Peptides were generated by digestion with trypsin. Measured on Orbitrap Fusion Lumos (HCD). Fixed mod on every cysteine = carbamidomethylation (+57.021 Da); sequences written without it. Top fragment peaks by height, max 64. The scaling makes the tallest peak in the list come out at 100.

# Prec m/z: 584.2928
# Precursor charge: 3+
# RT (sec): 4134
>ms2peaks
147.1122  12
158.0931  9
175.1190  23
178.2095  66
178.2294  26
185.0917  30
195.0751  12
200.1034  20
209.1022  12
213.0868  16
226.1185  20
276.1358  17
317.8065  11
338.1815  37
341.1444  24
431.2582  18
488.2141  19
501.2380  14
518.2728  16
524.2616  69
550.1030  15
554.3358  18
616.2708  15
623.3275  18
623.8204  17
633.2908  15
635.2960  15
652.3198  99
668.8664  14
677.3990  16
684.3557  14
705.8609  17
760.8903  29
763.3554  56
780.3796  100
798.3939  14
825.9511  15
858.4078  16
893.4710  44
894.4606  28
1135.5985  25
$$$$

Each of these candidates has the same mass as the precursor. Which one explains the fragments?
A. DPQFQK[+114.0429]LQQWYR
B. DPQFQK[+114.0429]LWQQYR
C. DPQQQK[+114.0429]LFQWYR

Answer: A
Matched b and y ions by option: 13 for A, 11 for B and 7 for C.

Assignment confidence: near certain, 99%
Fragment annotation: 158.0931 y1-NH3; 175.1190 y1; 185.0917 a2; 195.0751 b2-H2O; 213.0868 b2; 226.1185 int. PQ; 276.1358 int. QF; 338.1815 y2; 341.1444 b3; 488.2141 b4; 518.2728 int. FQK[+114.0429]; 524.2616 y3; 616.2708 b5; 623.8204 y8-NH3^2; 635.2960 y4-NH3; 652.3198 y4; 705.8609 y9^2; 763.3554 y5-NH3; 780.3796 y5; 858.4078 b6; 893.4710 y6; 1135.5985 y7